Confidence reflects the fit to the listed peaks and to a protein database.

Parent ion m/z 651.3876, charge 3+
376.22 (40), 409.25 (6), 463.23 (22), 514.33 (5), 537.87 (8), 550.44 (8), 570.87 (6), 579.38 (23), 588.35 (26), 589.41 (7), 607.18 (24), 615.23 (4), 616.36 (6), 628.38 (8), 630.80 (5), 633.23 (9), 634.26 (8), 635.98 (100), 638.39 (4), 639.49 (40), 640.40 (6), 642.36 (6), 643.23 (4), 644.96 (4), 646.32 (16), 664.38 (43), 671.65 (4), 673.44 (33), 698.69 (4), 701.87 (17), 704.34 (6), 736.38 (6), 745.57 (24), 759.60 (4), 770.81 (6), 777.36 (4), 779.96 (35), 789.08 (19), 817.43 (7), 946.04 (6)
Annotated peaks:
| m/z | ion |
|---|---|
| 376.22 | y1 |
| 463.23 | y2 |
| 537.87 | b7^2+ |
| 579.38 | b8-18^2+ |
| 588.35 | b8^2+ |
| 607.18 | y4 |
| 635.98 | b9-18^2+ |
| 646.32 | y5-18 |
| 664.38 | y5 |
| 673.44 | b10^2+ |
| 701.87 | b11^2+ |
| 704.34 | b4 |
| 736.38 | b12-18^2+ |
| 745.57 | b12^2+ |
| 777.36 | y6 |
| 779.96 | b13-18^2+ |
| 789.08 | b13^2+ |
| 817.43 | b5 |
Peptide matches:
#1 [TMT6plex]-LTFLLQETLGGSSK[TMT6plex]	secure
Molecular formula: C83[13C]8H152N18[15N]2O26 | Mass error: +0.7 ppm | Intensity explained: 74% | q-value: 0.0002 | Source protein: Carboxy-terminal kinesin 2 (PAPYR_1729, A0ABQ8UR52) | Residues: 1316-1329 | Species: Paratrimastix pyriformis | Stretches of unproven order: L1-L4, Q6-E7

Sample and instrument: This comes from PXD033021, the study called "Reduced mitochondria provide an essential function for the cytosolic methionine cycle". The sample was prepared from Paratrimastix pyriformis. Sample details: material: cells; tmt channels: differential centrifugation subcellular fractions (LOPIT). Digestion protease: trypsin. MS instrument: Orbitrap Fusion | fragmentation: CID. The fragment scans are low resolution (about ±0.5 m/z).